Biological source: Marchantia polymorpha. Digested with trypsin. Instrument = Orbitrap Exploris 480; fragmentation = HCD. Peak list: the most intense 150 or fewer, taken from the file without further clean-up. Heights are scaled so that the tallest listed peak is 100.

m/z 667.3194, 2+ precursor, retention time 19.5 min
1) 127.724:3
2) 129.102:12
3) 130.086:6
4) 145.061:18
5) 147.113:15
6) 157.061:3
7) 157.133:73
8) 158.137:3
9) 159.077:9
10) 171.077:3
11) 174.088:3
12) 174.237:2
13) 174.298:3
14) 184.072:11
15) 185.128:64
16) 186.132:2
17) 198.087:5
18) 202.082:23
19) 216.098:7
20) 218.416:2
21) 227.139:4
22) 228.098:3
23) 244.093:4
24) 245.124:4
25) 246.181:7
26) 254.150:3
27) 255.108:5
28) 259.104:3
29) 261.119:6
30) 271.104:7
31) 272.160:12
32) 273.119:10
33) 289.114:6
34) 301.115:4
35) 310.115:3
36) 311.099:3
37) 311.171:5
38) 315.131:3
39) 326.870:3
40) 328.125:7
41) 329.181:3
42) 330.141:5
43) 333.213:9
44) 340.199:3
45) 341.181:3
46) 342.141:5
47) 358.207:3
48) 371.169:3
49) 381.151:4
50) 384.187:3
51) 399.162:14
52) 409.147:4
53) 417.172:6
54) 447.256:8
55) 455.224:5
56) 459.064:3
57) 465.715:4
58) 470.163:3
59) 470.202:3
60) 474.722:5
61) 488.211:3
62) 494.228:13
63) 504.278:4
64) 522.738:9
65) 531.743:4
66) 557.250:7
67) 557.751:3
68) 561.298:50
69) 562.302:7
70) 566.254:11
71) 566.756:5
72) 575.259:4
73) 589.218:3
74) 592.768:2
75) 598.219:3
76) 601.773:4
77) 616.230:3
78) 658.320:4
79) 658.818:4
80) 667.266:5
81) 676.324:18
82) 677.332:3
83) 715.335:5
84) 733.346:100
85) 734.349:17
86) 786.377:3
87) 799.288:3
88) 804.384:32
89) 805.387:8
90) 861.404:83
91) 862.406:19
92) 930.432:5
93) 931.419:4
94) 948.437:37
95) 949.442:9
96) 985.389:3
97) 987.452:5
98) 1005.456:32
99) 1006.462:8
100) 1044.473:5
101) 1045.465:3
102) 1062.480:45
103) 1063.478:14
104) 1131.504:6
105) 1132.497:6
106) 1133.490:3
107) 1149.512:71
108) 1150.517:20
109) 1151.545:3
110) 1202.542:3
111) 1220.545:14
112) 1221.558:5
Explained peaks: 129.102 = y1-H2O; 130.086 = y1-NH3; 145.061 = int. SG; 147.113 = y1; 157.133 = a2; 158.137 = a2 isotope; 159.077 = int. AS; 174.088 = int. NS-CO; 184.072 = int. NS-H2O; 185.128 = b2; 186.132 = b2 isotope; 198.087 = int. ASG-H2O; 202.082 = int. NS; 216.098 = int. ASG; 244.093 = int. AGD; 246.181 = y2; 254.150 = b3-H2O; 259.104 = int. GNS; 272.160 = b3; 273.119 = int. ASGG; 289.114 = int. SGGS; 301.115 = int. GAGD; 311.171 = b4-H2O; 329.181 = b4; 333.213 = y3; 447.256 = y4; 455.224 = b6-H2O; 465.715 = y11-H2O++; 474.722 = y11++; 494.228 = y12-H2O++; 504.278 = y5; 522.738 = y13-H2O++; 531.743 = y13++; 561.298 = y6; 562.302 = y6 isotope; 566.254 = y14-H2O++; 566.756 = y14-H2O++ isotope; 575.259 = y14++; 601.773 = y15-H2O++; 658.320 = b9; 676.324 = y7; 677.332 = y7 isotope; 715.335 = y8-H2O; 733.346 = y8; 734.349 = y8 isotope; 786.377 = y9-H2O; 804.384 = y9; 805.387 = y9 isotope; 861.404 = y10; 862.406 = y10 isotope; 930.432 = y11-H2O; 948.437 = y11; 949.442 = y11 isotope; 987.452 = y12-H2O; 1005.456 = y12; 1006.462 = y12 isotope; 1044.473 = y13-H2O; 1062.480 = y13; 1063.478 = y13 isotope; 1131.504 = y14-H2O; 1149.512 = y14; 1150.517 = y14 isotope; 1202.542 = y15-H2O; 1220.545 = y15; 1221.558 = y15 isotope
Suggested sequence: LASGGSGAGDGGNSVK
Estimated confidence: firm
PTMs: none
Precursor error: -2.0 ppm
Matched intensity: 85%
Bonds covered: 15 of 15
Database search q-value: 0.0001
Neutral mass: 1332.624 Da